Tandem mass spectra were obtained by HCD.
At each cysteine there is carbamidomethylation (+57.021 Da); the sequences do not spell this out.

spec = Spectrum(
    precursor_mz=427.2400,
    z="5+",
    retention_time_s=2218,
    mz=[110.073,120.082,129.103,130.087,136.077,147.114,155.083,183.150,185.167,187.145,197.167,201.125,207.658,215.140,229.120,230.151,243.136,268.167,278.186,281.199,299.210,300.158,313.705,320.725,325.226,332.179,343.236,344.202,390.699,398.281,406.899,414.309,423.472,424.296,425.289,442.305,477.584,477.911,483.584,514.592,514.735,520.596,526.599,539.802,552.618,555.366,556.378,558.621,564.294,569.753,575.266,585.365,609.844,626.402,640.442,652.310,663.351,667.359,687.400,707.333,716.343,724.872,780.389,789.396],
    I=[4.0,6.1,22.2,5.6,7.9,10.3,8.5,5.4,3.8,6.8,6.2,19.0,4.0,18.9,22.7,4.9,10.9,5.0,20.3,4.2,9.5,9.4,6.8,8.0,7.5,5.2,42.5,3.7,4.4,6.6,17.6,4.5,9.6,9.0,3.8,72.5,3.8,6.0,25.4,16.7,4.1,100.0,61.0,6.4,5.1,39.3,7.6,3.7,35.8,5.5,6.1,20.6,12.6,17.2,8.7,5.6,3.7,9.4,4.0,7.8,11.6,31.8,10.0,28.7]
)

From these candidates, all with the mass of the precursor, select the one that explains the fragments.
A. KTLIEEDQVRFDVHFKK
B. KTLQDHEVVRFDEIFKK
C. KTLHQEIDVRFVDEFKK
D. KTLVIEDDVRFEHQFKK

Chosen: D (KTLVIEDDVRFEHQFKK). Matching b and y ions: 4 for A, 3 for B, 3 for C and 14 for D.

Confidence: 99%
Fragment matches: [(147.114, "y1 +K"), (687.400, "y5"), (344.202, "y5++"), (609.844, "y9++"), (406.899, "y9+++"), (667.359, "y10++ +D"), (724.872, "y11++ +D"), (483.584, "y11+++"), (789.396, "y12++ +E"), (526.599, "y12+++"), (564.294, "y13+++ +I"), (230.151, "b2 +KT"), (343.236, "b3 +L"), (442.305, "b4 +V"), (129.103, "y1-H2O"), (130.087, "y1-NH3"), (780.389, "y12-H2O++"), (325.226, "b3-H2O"), (424.296, "b4-H2O"), (414.309, "a4"), (187.145, "TL-CO internal"), (215.140, "TL internal"), (243.136, "IE internal"), (110.073, "Imm-H"), (120.082, "Imm-F")]